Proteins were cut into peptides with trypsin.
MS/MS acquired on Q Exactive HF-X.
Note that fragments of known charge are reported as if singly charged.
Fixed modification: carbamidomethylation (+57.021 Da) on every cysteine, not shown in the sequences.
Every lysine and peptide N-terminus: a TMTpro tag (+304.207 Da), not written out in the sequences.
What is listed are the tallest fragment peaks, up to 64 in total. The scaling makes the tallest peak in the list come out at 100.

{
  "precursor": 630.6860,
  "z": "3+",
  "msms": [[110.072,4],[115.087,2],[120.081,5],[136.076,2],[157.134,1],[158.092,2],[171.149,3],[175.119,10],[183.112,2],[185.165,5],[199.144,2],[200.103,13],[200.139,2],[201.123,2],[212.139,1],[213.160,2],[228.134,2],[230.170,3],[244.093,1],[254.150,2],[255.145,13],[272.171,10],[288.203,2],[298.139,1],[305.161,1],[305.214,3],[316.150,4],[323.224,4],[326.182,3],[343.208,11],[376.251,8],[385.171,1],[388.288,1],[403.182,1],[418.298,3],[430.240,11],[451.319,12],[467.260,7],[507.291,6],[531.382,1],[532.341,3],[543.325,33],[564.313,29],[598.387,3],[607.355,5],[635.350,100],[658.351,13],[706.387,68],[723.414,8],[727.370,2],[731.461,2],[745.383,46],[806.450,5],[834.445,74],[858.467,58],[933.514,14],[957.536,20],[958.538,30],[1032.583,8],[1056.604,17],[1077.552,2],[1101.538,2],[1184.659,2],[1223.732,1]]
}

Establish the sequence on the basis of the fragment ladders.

Given a precursor m/z of 630.6860 and a charge of 3+, the neutral mass equals 1889.036 Da.

The y ions, taken from the C-terminus, build up from water plus a proton (19.018):
y1 175.119: +156.101 = R
y2 272.171: +97.052 = P
y3 343.208: +71.037 = A
y4 430.240: +87.032 = S
y5 543.325: +113.085 = L/I
y6 658.351: +115.026 = D
y7 745.383: +87.032 = S
y8 858.467: +113.084 = L/I
y9 957.536: +99.069 = V
y10 1056.604: +99.068 = V
y11 1184.659: +128.055 = Q
MH+ exceeds the last y ion by 705.38, corresponding to a stretch that the mass alone does not identify

Stepping through the b ions from the N-terminus, beginning from a proton (1.007):
b1 376.251: +375.244 = A with the terminal +304.21
b2 507.291: +131.040 = M
b3 564.313: +57.022 = G
b4 635.350: +71.037 = A
b5 706.387: +71.037 = A
b6 834.445: +128.058 = Q
b7 933.514: +99.069 = V
b8 1032.583: +99.069 = V

AMGAAQVVISDLSAPR, calculated mass 1889.037 Da, is the peptide that was matched. The mass differences alone cannot distinguish L from I.

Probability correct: 0.99
What each peak is: y1 at 175.119; y2 at 272.171; y3 at 343.208; y4 at 430.240; y5 at 543.325; y6 at 658.351; y7 at 745.383; y8 at 858.467; y9 at 957.536; y10 at 1056.604; y11 at 1184.659; b1 at 376.251; b2 at 507.291; b3 at 564.313; b4 at 635.350; b5 at 706.387; b6 at 834.445; b7 at 933.514; b8 at 1032.583; y1-NH3 at 158.092; y2-NH3 at 255.145; y3-NH3 at 326.182; y7-H2O at 727.370; a4 at 607.355; a6 at 806.450; int. VV-CO at 171.149; int. IS-H2O at 183.112; int. VI-CO at 185.165; int. VV at 199.144; int. AQ at 200.103; int. QV-CO at 200.139; int. IS at 201.123; int. VI at 213.160; int. QV at 228.134; int. ISD-H2O at 298.139; int. ISD at 316.150; int. SDLS at 403.182; intact tag at 305.214